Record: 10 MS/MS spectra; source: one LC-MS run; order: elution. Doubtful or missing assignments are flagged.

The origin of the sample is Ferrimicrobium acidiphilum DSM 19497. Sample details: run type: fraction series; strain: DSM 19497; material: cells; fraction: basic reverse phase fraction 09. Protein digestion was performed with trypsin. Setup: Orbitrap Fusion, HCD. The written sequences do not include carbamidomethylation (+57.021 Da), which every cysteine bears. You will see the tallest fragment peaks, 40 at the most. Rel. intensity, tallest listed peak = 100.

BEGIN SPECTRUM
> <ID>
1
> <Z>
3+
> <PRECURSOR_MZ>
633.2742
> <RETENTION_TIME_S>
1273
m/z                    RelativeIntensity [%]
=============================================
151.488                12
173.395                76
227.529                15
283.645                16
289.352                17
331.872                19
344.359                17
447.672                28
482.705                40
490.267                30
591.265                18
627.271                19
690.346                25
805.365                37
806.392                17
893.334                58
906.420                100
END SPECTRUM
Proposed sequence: TDREEM(ox)DVTDAESVER
ID confidence: fairly confident
Elemental formula: C73H120N22O35S
Bonds covered: 5 of 15
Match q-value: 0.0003
Order not shown by the fragments: T1-D7, A11-E12, S13-R16
Peak assignments: y4 490.267 | p-H2O 3+ 627.271 | y6 690.346 | y7 805.365 | b7 893.334 | y8 906.420

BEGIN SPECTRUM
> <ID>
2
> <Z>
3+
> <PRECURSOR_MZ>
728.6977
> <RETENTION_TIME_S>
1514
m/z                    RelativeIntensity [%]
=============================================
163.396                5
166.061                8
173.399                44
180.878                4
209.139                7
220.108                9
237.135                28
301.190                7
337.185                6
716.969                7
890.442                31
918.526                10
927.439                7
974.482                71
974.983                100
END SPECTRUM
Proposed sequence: VHPAPMETCGSVASLDKVTGK
ID confidence: tentative
Peak assignments: a2 209.139 | b2 237.135 | y17 2+ 890.442 | y9 918.526 | y19 2+ 974.482 | y19 2+ isotope 974.983

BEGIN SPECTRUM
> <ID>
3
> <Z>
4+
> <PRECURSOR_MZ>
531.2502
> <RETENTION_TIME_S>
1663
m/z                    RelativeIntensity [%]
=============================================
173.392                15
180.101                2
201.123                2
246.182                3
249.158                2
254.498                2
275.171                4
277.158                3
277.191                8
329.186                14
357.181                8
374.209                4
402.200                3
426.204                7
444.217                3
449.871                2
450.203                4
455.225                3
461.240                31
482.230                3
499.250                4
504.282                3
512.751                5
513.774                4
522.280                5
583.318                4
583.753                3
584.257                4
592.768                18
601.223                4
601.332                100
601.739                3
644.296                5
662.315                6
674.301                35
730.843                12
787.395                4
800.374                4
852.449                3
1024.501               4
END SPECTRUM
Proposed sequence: QAELGYLYCGDHGAGHFVK
ID confidence: fairly confident
Elemental formula: C95H136N26O28S
Bonds covered: 7 of 18
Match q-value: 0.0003
Order not shown by the fragments: Q1-G5, G10-D11, H12-F17, V18-K19
Peak assignments: y2 246.182 | y12 3+ 449.871 | b5-NH3 482.230 | b5 499.250 | y10 2+ 512.751 | y11-NH3 2+ 584.257 | y11 2+ 592.768 | b6 662.315 | y12 2+ 674.301 | y13 2+ 730.843 | y8 852.449 | y10 1024.501

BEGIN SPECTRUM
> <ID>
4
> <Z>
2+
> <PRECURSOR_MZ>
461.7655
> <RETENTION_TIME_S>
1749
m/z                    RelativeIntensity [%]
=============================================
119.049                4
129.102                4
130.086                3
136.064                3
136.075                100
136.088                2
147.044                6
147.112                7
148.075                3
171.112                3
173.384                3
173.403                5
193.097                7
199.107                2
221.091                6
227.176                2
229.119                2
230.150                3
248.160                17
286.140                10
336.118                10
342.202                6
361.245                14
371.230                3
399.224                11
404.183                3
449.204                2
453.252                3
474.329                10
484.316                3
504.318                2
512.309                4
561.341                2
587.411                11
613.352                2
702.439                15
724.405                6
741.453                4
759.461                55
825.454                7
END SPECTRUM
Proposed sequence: YGDLLLTK
ID confidence: confident
Elemental formula: C43H71N9O13
Bonds covered: 7 of 7
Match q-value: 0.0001
Order not shown by the fragments: none
Peak assignments: y1-H2O 129.102 | y1-NH3 130.086 | immonium Y 136.075 | y1 147.112 | a2 193.097 | b2 221.091 | internal LL 227.176 | internal DL 229.119 | y2-H2O 230.150 | y2 248.160 | internal GDL 286.140 | b3 336.118 | internal DLL 342.202 | y3 361.245 | y7-H2O 2+ 371.230 | internal GDLL 399.224 | b4 449.204 | p-NH3 2+ 453.252 | y4 474.329 | y5 587.411 | y6 702.439 | y7-H2O 741.453 | y7 759.461

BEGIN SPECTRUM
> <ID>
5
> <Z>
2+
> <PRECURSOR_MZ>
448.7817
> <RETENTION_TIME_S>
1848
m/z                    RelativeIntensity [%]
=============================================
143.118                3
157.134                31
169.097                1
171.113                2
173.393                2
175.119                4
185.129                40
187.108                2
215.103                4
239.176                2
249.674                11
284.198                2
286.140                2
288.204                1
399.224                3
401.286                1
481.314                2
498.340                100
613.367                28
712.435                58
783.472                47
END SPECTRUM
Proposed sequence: IAVDPLLR
ID confidence: confident
Elemental formula: C41H73N11O11
Bonds covered: 7 of 7
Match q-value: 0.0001
Order not shown by the fragments: none
Peak assignments: internal AV-CO 143.118 | a2 157.134 | internal AV 171.113 | y1 175.119 | b2 185.129 | internal VD-CO 187.108 | internal VD 215.103 | y4 2+ 249.674 | b3 284.198 | internal AVD 286.140 | y2 288.204 | b4 399.224 | y3 401.286 | y4-NH3 481.314 | y4 498.340 | y5 613.367 | y6 712.435 | y7 783.472

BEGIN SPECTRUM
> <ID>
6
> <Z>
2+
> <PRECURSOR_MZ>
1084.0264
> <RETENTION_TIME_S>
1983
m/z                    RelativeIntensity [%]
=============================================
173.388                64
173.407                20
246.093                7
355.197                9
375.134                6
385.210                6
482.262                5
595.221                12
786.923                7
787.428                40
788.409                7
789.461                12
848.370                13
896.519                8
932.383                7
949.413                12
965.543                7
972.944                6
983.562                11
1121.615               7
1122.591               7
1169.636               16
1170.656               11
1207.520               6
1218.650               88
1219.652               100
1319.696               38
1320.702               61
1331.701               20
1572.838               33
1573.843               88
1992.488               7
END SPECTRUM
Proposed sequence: GYMNEPGVTPGSSTPTFVAVR
ID confidence: fairly confident
Elemental formula: C95H147N25O31S
Bonds covered: 4 of 20
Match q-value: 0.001
Order not shown by the fragments: G1-E5, P6-V8, P10-T14, P15-R21
Peak assignments: internal PGVT 355.197 | internal MNE 375.134 | b5 595.221 | y16 2+ 786.923 | y7 789.461 | b8 848.370 | b9-NH3 932.383 | b9 949.413 | y12 1218.650 | y12 isotope 1219.652 | y13 1319.696 | y13 isotope 1320.702 | y16 1572.838

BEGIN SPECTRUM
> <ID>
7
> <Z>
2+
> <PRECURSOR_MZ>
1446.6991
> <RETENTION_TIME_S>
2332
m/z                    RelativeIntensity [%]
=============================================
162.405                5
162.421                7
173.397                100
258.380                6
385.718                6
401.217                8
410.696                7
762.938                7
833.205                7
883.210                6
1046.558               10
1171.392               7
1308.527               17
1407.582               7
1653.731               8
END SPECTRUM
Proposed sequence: VLISAPATNVDGTFVVGVNDDEYDPER
ID confidence: tentative
Peak assignments: y3 401.217 | y11 1308.527 | y12 1407.582 | y14 1653.731

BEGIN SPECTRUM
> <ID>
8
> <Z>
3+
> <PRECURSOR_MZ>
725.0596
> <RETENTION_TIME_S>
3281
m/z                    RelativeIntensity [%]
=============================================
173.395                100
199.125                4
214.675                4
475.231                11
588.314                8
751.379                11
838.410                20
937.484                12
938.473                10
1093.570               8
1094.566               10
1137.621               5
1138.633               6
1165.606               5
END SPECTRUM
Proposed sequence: VVDPVLWSIAGVVSYLGNER
ID confidence: fairly confident
Elemental formula: C100H157N25O29
Bonds covered: 6 of 19
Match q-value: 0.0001
Order not shown by the fragments: V1-A10, G11-V12, G17-R20
Peak assignments: y4 475.231 | y5 588.314 | y6 751.379 | y7 838.410 | y8 937.484 | y10 1093.570 | y10 isotope 1094.566

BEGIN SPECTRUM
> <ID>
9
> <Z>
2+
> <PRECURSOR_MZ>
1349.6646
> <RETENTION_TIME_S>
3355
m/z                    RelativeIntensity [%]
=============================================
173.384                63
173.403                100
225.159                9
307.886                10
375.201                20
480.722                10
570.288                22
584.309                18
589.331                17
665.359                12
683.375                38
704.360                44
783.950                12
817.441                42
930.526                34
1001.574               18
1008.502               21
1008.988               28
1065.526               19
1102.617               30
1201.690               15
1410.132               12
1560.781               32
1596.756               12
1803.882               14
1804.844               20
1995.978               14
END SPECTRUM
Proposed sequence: VGGVAADLPDGWEDDVTAIIDTIEAR
ID confidence: fairly confident
Elemental formula: C117H184N30O43
Bonds covered: 12 of 25
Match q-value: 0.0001
Order not shown by the fragments: V1-D7, P9-D10, G11-W12, E13-D15, T22-I23, E24-R26
Peak assignments: y3 375.201 | b7 570.288 | y5 589.331 | b8-H2O 665.359 | b8 683.375 | y6 704.360 | y7 817.441 | y8 930.526 | y9 1001.574 | y10 1102.617 | y11 1201.690 | y14 1560.781 | y16 1803.882

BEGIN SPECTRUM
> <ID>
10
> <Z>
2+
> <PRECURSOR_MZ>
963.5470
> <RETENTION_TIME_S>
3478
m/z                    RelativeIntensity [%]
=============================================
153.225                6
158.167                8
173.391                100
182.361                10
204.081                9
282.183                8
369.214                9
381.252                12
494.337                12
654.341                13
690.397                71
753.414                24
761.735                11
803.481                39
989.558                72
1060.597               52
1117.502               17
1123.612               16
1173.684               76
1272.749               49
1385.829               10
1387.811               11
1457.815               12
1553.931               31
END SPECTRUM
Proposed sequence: DGLSPALVLAWLPYVVGR
ID confidence: fairly confident
Elemental formula: C92H144N22O23
Bonds covered: 8 of 17
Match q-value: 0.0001
Order not shown by the fragments: D1-S4, P5-A6, P13-R18
Peak assignments: internal PAL 282.183 | internal LSPA 369.214 | internal PALV 381.252 | internal PALVL 494.337 | b7 654.341 | y6 690.397 | b8 753.414 | y7 803.481 | y8 989.558 | y9 1060.597 | b11 1123.612 | y10 1173.684 | y11 1272.749 | y12 1385.829 | y14 1553.931